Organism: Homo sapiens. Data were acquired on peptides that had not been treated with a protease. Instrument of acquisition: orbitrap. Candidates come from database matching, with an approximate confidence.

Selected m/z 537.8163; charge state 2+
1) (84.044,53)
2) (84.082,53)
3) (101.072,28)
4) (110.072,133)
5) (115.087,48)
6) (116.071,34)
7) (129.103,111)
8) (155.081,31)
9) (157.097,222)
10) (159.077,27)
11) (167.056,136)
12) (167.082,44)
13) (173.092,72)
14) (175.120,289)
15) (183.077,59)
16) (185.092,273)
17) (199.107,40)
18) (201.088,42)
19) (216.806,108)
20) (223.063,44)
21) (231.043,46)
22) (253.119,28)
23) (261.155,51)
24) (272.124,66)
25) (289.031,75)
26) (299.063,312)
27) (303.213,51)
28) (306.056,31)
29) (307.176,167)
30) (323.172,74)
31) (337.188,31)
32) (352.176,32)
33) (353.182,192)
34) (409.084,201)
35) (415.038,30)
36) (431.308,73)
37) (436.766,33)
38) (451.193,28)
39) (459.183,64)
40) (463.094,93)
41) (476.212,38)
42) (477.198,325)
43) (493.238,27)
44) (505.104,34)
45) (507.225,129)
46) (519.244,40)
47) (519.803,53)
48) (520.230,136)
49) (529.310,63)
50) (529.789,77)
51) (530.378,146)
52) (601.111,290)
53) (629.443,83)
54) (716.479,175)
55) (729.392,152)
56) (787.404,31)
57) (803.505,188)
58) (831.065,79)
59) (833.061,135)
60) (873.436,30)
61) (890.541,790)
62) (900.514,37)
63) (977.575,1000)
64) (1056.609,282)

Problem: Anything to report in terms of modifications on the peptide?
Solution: Negative.

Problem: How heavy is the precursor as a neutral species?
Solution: 1073.618 Da, obtained as 2 × (m/z − 1.00728).

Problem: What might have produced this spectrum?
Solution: PSSSSVVKKR
Assignment confidence: 99%

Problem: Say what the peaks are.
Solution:
175.120	y1
303.213	y2
431.308	y3
530.378	y4
629.443	y5
716.479	y6
803.505	y7
890.541	y8
977.575	y9
185.092	b2
272.124	b3
900.514	b9
436.766	y8-H2O 2+
167.082	b2-H2O
157.097	a2
529.310	prec-NH3 2+
84.082	immonium K-NH3

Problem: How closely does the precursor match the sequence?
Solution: The theoretical m/z is 537.8169, which gives an error of -1.2 ppm.

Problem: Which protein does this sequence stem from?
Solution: Phosphatidate phosphatase LPIN1 (LPIN1, Q14693), residues 146 to 155.

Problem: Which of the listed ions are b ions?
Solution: b2, b3 and b9.

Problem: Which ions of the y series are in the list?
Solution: y1, y2, y3, y4, y5, y6, y7, y8 and y9.